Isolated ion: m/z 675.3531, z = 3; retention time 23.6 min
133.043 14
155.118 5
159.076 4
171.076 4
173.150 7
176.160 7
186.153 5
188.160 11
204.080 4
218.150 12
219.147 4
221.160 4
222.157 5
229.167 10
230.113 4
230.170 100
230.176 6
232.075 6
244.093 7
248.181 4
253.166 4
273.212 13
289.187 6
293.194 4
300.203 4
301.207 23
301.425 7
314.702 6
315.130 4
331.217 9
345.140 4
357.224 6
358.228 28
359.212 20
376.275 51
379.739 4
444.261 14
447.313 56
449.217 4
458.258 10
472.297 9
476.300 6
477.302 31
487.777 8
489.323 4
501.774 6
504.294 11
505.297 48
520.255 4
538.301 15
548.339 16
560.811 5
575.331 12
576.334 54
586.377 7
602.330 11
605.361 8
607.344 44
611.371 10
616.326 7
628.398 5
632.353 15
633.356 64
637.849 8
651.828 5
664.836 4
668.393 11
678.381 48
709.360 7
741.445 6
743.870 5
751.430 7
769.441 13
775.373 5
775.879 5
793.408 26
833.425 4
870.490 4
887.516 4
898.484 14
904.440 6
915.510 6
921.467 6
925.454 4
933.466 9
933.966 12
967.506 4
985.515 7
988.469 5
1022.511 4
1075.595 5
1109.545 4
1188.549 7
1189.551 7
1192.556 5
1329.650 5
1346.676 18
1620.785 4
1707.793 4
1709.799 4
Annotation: imm. C(cam) 133.043 | whole tag 230.170 | b3++ 314.702 | internal QDA 315.130 | a1 331.217 | internal TQD 345.140 | b1 359.212 | y1 376.275 | y2 447.313 | b6++ 458.258 | b2 472.297 | b7++ 501.774 | y3 607.344 | b3-NH3 611.371 | b9++ 616.326 | b3 628.398 | b10-H2O++ 664.836 | b4-NH3 668.393 | y4 678.381 | b11++ 709.360 | b5-NH3 769.441 | y5 793.408 | y13++ 833.425 | a6 887.516 | b6-NH3 898.484 | y6-NH3 904.440 | b6 915.510 | y6 921.467 | b7-NH3 985.515 | y7 1022.511 | y8 1109.545 | b10-NH3 1329.650 | b10 1346.676
Proposed peptide: [TMT6plex]-ELRGTESTQDAC[Carbamidomethyl]AK[TMT6plex] (0.99)
Elemental formula: C77[13C]8H144N22[15N]2O30S
Theoretical neutral mass: 2023.0410 Da
Mass error: -1.7 ppm
Explained intensity: 45%
Protein: Ankyrin repeat and sterile alpha motif domain-containing protein 1B (Anks1b, Q8BIZ1)
Residues: 1073-1086
Precursor neutral mass: 2023.037 Da
Stretches of unproven order: G4-E6

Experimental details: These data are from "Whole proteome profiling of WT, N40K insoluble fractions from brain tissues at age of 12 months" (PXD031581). Sample species: Mus musculus. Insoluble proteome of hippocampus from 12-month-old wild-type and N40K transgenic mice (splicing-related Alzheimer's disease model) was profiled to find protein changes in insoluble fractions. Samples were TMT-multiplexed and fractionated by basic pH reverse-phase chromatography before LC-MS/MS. The sample: run type: fraction series; material: hippocampus; time: 12 months of age; extract: RIPA-insoluble fraction (8 M urea, 2% SDS); tmt mix: wild type and N40K transgenic; fraction: 30. Digestion was done with trypsin. Fragmentation was carried out by HCD, with Q Exactive HF as the instrument.